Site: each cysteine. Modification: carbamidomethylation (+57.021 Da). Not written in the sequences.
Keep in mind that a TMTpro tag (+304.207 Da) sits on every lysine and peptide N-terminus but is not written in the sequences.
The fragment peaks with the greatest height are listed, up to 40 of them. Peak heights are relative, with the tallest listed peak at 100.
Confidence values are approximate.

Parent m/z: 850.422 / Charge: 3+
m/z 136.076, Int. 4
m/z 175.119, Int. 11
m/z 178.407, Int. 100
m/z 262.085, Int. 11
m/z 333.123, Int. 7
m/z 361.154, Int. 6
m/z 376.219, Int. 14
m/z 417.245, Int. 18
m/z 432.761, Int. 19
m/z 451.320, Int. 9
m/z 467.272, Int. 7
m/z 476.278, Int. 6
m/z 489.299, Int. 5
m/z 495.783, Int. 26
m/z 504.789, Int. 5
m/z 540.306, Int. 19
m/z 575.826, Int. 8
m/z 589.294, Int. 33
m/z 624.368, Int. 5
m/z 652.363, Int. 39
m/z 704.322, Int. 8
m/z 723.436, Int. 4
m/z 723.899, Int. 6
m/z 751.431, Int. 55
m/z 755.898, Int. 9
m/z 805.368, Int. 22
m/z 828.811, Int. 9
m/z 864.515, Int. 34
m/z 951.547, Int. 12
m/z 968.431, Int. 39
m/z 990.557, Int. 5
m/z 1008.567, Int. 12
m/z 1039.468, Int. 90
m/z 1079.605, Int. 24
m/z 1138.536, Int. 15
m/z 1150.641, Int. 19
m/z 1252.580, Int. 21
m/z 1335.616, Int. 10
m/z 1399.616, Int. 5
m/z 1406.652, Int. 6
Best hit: PSYVLSGAAM[Oxidation]NVAYTDGDLER
Confidence: 0.99
Share of listed intensity explained: 69%
Bonds covered: 17 of 20
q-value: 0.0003
From protein: Multifunctional protein CAD (CAD, P27708)
Species: Homo sapiens
Measured neutral mass: 2548.244 Da
Order not shown by the fragments: P1-S2, G17-D18, L19-E20
Fragment matches:
136.08 → imm(Y)
175.12 → y1
262.09 → M[Oxidation]N internal
333.12 → AM[Oxidation]N internal
361.15 → M[Oxidation]NV internal
417.25 → y3
489.30 → b2
589.29 → y5
624.37 → a3
652.36 → b3
704.32 → y6
723.44 → a4
751.43 → b4
805.37 → y7
864.52 → b5
951.55 → b6
968.43 → y8
990.56 → b7-H2O
1008.57 → b7
1039.47 → y9
1079.61 → b8
1138.54 → y10
1150.64 → b9
1252.58 → y11
1335.62 → y12-CH4SO
1399.62 → y12
1406.65 → y13-CH4SO

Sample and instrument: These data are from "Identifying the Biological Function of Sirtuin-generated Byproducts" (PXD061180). The analysed material came from Homo sapiens. Recorded for this sample: strain: HCT116; material: cell lysate; extract: soluble fraction after 48-58 °C heat gradient; multiplexed treatments: water control, O-acetyl-ADP-ribose, ADP-ribose, nicotinamide, NAD, AMP (1 mM each). The protease used was trypsin. The instrument in this experiment was Orbitrap Fusion Lumos; ions were fragmented by HCD.